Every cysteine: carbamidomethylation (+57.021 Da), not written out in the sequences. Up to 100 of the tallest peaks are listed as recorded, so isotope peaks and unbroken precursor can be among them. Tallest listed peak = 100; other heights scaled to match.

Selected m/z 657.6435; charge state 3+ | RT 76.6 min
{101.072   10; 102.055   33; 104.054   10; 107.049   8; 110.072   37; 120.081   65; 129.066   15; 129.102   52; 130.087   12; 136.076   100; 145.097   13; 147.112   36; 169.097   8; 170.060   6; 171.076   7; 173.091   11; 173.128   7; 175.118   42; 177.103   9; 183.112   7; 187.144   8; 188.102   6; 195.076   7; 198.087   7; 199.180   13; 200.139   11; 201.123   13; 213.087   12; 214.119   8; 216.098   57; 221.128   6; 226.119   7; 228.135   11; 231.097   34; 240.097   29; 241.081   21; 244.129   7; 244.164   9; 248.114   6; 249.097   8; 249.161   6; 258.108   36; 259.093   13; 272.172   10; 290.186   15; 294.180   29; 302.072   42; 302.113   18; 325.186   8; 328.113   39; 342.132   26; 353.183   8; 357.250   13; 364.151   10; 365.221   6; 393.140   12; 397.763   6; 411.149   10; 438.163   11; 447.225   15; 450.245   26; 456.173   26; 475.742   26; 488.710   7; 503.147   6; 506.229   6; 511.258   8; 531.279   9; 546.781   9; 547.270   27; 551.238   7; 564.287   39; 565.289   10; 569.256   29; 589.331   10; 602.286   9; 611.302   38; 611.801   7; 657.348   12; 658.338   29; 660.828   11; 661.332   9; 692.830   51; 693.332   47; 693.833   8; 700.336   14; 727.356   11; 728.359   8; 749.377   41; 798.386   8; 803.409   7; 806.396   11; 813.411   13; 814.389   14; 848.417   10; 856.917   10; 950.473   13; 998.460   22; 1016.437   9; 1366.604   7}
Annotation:
m/z 147.112: y1 +K
m/z 294.180: y2 +F
m/z 365.221: y3 +A
m/z 183.112: y3²⁺
m/z 700.336: y6 +SM[Oxidation]T
m/z 813.411: y7 +L
m/z 950.473: y8 +H
m/z 475.742: y8²⁺
m/z 511.258: y9²⁺ +A
m/z 546.781: y10²⁺ +A
m/z 611.302: y11²⁺ +E
m/z 692.830: y12²⁺ +Y
m/z 749.377: y13²⁺ +L
m/z 806.396: y14²⁺ +N
m/z 856.917: y15²⁺ +T
m/z 259.093: b2 +EE
m/z 129.102: y1-H2O
m/z 130.087: y1-NH3
m/z 602.286: y11-H2O²⁺
m/z 660.828: y12-CH4SO²⁺
m/z 848.417: y15-NH3²⁺
m/z 241.081: b2-H2O
m/z 342.132: b3-H2O
m/z 456.173: b4-H2O
m/z 569.256: b5-H2O
m/z 102.055: a1
m/z 231.097: a2
m/z 145.097: internal TA-CO
m/z 173.091: internal TA
m/z 173.128: internal LS-CO
m/z 188.102: internal TN-CO
m/z 198.087: internal TN-H2O
m/z 200.139: internal NL-CO
m/z 201.123: internal LS
m/z 216.098: internal TN
m/z 228.135: internal NL
m/z 364.151: internal YEA
m/z 104.054: imm. M
m/z 110.072: imm. H
m/z 120.081: imm. F
m/z 136.076: imm. Y
m/z 611.801: y11²⁺ M+1
m/z 661.332: y12-CH4SO²⁺ M+1
m/z 693.332: y12²⁺ M+1
m/z 693.833: y12²⁺ M+2
Putative peptide: EETNLYEAAHLSM[Oxidation]TAFK
Match probability: 99%
PTMs: oxidation on M13 | Elemental formula: C86H131N21O30S | Calculated mass: 1969.9091 Da | Error: -0.2 ppm | Matched intensity: 58% | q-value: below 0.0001 | Precursor neutral mass: 1969.909 Da | Order not shown by the fragments: S12-T14

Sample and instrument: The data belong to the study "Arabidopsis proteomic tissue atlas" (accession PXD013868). This sample is of Arabidopsis thaliana origin. For digestion, trypsin was used. For these measurements the instrument was Q Exactive HF and fragmentation was done by HCD.